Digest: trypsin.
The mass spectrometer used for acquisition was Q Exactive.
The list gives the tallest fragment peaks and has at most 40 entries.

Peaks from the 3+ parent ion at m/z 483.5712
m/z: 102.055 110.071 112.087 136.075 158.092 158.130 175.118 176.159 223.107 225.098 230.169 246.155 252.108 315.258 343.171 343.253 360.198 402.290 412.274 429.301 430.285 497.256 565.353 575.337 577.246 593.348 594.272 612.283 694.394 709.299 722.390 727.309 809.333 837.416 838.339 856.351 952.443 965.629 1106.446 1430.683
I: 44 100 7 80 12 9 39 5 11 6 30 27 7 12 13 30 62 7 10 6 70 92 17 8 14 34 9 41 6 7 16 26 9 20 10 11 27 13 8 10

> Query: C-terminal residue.
Arginine (R)

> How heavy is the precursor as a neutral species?
Using (m/z − 1.00728) × 3, the mass is 1447.692 Da.

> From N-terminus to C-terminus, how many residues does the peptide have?
Length: 10 residues.

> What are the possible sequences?
[TMT6plex]-LSYEDDHNAR, 0.99

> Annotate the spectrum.
102.055 (imm. E), 110.071 (imm. H), 112.087 (imm. R-NH3), 136.075 (imm. Y), 158.092 (y1-NH3+), 175.118 (y1+), 230.169 (tag ion), 246.155 (y2+), 252.108 (int HN), 315.258 (a1+), 343.171 (y3-NH3+), 343.253 (b1+), 360.198 (y3+), 402.290 (a2+), 412.274 (b2-H2O+), 430.285 (b2+), 497.256 (y4+), 565.353 (a3+), 575.337 (b3-H2O+), 593.348 (b3+), 594.272 (y5-H2O+), 612.283 (y5+), 694.394 (a4+), 709.299 (y6-H2O+), 722.390 (b4+), 727.309 (y6+), 837.416 (b5+), 838.339 (y7-H2O+), 856.351 (y7+), 952.443 (b6+), 1106.446 (y9+)

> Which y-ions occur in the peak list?
y1, y2, y3, y4, y5, y6, y7 and y9.